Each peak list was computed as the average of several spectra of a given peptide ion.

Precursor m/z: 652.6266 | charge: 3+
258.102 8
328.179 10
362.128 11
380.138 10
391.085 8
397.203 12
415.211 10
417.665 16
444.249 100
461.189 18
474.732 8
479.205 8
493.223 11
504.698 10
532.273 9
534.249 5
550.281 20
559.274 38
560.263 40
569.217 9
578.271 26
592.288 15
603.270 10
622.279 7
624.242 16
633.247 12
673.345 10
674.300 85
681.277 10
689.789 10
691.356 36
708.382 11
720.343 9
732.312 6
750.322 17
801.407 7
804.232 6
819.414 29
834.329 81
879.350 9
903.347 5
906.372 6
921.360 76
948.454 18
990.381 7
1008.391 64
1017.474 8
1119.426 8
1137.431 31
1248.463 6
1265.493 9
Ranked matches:
- VVESYLQESSC(cam)DDPATR (99%)
Modified residues: carbamidomethylation on C11 | Cleavages seen: 12 of 16
Ions assigned: [(258.102, "internal QE"), (328.179, "b3"), (362.128, "internal ESY-H2O"), (380.138, "internal ESY"), (391.085, "internal C(cam)DD"), (397.203, "b4-H2O"), (415.211, "b4"), (417.665, "y7(2+)"), (444.249, "y4"), (461.189, "y8(2+)"), (479.205, "internal VESY"), (493.223, "internal ESYL"), (504.698, "y9(2+)"), (534.249, "internal YLQE"), (550.281, "a5"), (559.274, "y5"), (560.263, "b5-H2O"), (569.217, "y10(2+)"), (578.271, "b5"), (624.242, "y11-H2O(2+)"), (633.247, "y11(2+)"), (673.345, "b6-H2O"), (674.300, "y6"), (681.277, "y12-NH3(2+)"), (689.789, "y12(2+)"), (691.356, "b6"), (801.407, "b7-H2O"), (819.414, "b7"), (834.329, "y7"), (879.350, "y15(2+)"), (903.347, "y8-H2O"), (921.360, "y8"), (948.454, "b8"), (990.381, "y9-H2O"), (1008.391, "y9"), (1017.474, "b9-H2O"), (1119.426, "y10-H2O"), (1137.431, "y10"), (1248.463, "y11-NH3"), (1265.493, "y11")]

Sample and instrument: Taxonomy: Zea mays. The spectra were recorded with CID fragmentation.